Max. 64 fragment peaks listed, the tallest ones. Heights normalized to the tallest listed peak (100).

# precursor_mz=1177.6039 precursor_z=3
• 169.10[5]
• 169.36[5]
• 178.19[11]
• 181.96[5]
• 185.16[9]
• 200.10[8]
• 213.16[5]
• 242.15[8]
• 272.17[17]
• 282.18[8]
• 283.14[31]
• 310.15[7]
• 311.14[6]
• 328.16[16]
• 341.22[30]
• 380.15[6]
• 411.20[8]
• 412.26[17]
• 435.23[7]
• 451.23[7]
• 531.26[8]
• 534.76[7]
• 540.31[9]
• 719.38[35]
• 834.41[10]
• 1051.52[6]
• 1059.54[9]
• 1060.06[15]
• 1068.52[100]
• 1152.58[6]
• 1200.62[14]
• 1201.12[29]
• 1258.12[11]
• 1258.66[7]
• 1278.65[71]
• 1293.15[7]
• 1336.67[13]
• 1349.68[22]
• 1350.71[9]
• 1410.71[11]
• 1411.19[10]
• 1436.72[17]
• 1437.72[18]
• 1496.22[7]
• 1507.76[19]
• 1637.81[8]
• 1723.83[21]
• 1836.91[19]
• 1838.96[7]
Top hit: VIQAQTAFSANPANPAILSEASAPIPHDGNLYPR, very strong, 99%
Modifications: none; Calculated monoisotopic mass: 3529.7954 Da; Precursor mass error: -1.6 ppm; Backbone bonds with an ion: 19 of 33; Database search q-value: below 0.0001; Protein's organism: Homo sapiens; Order taken from the database: V1-I2, T6-F8, A10-N11, P12-N14, P15-I17, S19-E20, P24-I25, P26-H27, G29-L31, P33-R34
Assignments:
• 169.10[5] = int. PA
• 169.36[5] = n/a
• 178.19[11] = n/a
• 181.96[5] = n/a
• 185.16[9] = a2
• 200.10[8] = int. QA
• 213.16[5] = b2
• 242.15[8] = int. IQ
• 272.17[17] = y2
• 282.18[8] = int. PAI
• 283.14[31] = int. ANP
• 310.15[7] = n/a
• 311.14[6] = n/a
• 328.16[16] = int. QAQ
• 341.22[30] = b3
• 380.15[6] = n/a
• 411.20[8] = n/a
• 412.26[17] = b4
• 435.23[7] = y3
• 451.23[7] = int. PANPA
• 531.26[8] = n/a
• 534.76[7] = y9 2+
• 540.31[9] = b5
• 719.38[35] = y6
• 834.41[10] = y7
• 1051.52[6] = n/a
• 1059.54[9] = y20 2+
• 1060.06[15] = n/a
• 1068.52[100] = y9
• 1152.58[6] = n/a
• 1200.62[14] = y23 2+
• 1201.12[29] = y23 2+ iso1
• 1258.12[11] = n/a
• 1258.66[7] = n/a
• 1278.65[71] = y11
• 1293.15[7] = y25 2+
• 1336.67[13] = y26 2+
• 1349.68[22] = y12
• 1350.71[9] = n/a
• 1410.71[11] = n/a
• 1411.19[10] = n/a
• 1436.72[17] = y13
• 1437.72[18] = y13 iso1
• 1496.22[7] = n/a
• 1507.76[19] = y14
• 1637.81[8] = n/a
• 1723.83[21] = y16
• 1836.91[19] = y17
• 1838.96[7] = n/a

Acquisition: The sample originates from Homo sapiens. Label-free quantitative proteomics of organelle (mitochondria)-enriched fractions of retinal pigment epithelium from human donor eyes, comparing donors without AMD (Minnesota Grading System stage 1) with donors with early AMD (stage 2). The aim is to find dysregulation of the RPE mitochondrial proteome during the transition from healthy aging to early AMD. Sample conditions: material: retinal pigment epithelium, organelle-enriched fraction; clinical group: early AMD (Minnesota Grading System stage 2). Digested with trypsin. The instrument used was Orbitrap Fusion Lumos.